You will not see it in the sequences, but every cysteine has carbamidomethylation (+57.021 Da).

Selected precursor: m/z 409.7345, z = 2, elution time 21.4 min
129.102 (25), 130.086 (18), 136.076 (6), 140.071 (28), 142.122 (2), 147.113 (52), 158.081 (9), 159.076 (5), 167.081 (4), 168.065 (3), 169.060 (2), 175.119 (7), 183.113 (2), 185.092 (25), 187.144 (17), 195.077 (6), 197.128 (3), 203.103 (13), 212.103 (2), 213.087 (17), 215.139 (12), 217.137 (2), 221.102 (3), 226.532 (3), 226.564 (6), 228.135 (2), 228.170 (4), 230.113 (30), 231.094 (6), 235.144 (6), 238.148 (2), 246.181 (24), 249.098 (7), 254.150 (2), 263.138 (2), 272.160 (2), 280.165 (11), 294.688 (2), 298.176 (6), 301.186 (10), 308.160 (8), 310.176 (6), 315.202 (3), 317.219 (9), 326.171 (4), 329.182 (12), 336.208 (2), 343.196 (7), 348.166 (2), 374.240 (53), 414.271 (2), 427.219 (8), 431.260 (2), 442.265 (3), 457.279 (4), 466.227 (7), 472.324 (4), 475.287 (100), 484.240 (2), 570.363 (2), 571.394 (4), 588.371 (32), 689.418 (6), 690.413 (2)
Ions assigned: [(147.113, "y1"), (246.181, "y2"), (317.219, "y3"), (374.240, "y4"), (475.287, "y5"), (238.148, "y5(2+)"), (588.371, "y6"), (294.688, "y6(2+)"), (689.418, "y7"), (231.094, "b2"), (129.102, "y1-H2O"), (130.086, "y1-NH3"), (228.170, "y2-H2O"), (457.279, "y5-H2O"), (570.363, "y6-H2O"), (336.208, "y7-H2O(2+)"), (213.087, "b2-H2O"), (326.171, "b3-H2O"), (427.219, "b4-H2O"), (484.240, "b5-H2O"), (203.103, "a2"), (159.076, "TG internal"), (187.144, "TI-CO internal"), (197.128, "TI-H2O internal"), (212.103, "TGA-H2O internal"), (215.139, "TI internal"), (228.135, "GAV internal"), (230.113, "TGA internal"), (254.150, "ITG-H2O internal"), (272.160, "ITG internal"), (329.182, "TGAV internal"), (343.196, "ITGA internal")]
Assignment: ETITGAVK
Confidence: almost certain, 99%
Could also be: nothing close
PTMs: none; Formula: C35H63N9O13; Mass error: -0.1 ppm; Share of listed intensity explained: 71%; Bond coverage: 7 of 7; Organism: Fervidobacterium changbaicum

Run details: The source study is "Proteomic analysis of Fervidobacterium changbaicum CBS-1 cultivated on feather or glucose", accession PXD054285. Derived from Fervidobacterium changbaicum. Conditions of this sample: strain: CBS-1; genome: CP026721. Protease: trypsin. Recorded on Orbitrap Exploris 480.